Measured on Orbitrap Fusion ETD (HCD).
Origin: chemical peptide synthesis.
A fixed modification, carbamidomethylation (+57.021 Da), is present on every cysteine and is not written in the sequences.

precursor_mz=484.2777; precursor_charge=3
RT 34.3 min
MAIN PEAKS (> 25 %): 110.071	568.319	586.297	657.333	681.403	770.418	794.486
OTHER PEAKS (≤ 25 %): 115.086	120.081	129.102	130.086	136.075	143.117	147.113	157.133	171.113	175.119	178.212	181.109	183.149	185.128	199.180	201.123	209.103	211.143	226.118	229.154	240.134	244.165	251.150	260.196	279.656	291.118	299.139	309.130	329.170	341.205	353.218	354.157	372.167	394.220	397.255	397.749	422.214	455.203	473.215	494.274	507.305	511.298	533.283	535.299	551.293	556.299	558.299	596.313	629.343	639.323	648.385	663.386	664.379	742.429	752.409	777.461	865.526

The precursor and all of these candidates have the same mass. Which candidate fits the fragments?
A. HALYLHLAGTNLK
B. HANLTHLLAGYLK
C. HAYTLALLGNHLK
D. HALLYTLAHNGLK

Option C. A count of matched b and y ions gives 4 for A, 7 for B, 18 for C and 5 for D.

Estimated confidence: secure
Peak labels:
657.333 → b6
568.319 → y5
681.403 → y6
586.297 → b5
770.418 → b7
110.071 → imm H
794.486 → y7
341.205 → y6²⁺
473.215 → b4
422.214 → int. LGNH
209.103 → b2
455.203 → b4-H2O
639.323 → b6-H2O
865.526 → y8
309.130 → int. GNH
742.429 → a7
551.293 → y5-NH3
629.343 → a6
136.075 → imm Y
397.255 → y3
558.299 → a5
129.102 → y1-H2O
329.170 → b6²⁺
147.113 → y1
397.749 → y7²⁺
664.379 → y6-NH3
372.167 → b3
251.150 → int. HL
752.409 → b7-H2O
157.133 → int. LA-CO
260.196 → y2
511.298 → y4
354.157 → b3-H2O
494.274 → y4-NH3
130.086 → y1-NH3
171.113 → int. LG
185.128 → int. LA
143.117 → int. LG-CO
181.109 → a2
777.461 → y7-NH3
596.313 → b11²⁺